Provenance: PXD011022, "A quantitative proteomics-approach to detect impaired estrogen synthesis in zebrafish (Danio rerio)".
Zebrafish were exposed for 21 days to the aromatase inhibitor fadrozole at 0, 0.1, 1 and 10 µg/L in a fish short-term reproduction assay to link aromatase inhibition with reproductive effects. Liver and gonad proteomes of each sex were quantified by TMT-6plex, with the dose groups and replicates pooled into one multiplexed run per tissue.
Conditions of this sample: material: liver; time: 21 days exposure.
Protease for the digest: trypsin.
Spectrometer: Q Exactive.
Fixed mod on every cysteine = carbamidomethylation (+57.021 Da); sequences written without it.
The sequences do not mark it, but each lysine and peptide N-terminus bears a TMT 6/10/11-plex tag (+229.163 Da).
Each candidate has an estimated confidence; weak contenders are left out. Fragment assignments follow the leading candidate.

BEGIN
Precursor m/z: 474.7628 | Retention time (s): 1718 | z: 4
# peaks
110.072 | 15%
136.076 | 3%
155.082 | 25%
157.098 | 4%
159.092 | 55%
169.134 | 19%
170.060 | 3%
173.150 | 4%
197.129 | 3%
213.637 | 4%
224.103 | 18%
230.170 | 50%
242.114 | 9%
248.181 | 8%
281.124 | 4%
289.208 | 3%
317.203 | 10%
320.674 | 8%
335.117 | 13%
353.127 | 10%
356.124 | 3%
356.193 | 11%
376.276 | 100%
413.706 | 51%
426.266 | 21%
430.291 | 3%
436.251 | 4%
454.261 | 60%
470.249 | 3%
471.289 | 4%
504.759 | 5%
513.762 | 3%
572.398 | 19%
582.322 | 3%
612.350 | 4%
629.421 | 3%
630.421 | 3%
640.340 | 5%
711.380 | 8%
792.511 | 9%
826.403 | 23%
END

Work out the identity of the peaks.
376.276 -> y1 +K, 572.398 -> y3 +PV, 629.421 -> y4 +G, 317.203 -> b1 +S, 454.261 -> b2 +H, 640.340 -> b3 +W, 320.674 -> b3++, 711.380 -> b4 +A, 356.193 -> b4++, 826.403 -> b5 +D, 413.706 -> b5++, 470.249 -> b6++ +L, 513.762 -> b7++ +S, 436.251 -> b2-H2O, 504.759 -> b7-H2O++, 289.208 -> a1, 426.266 -> a2, 612.350 -> a3, 155.082 -> internal-PG, 169.134 -> internal-PV-CO, 197.129 -> internal-PV, 224.103 -> internal-SPG-H2O, 242.114 -> internal-SPG, 110.072 -> imm. H, 159.092 -> imm. W, 230.170 -> tag ion

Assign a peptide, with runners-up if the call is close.
SHWADLSPGSGPVK
ID confidence: very strong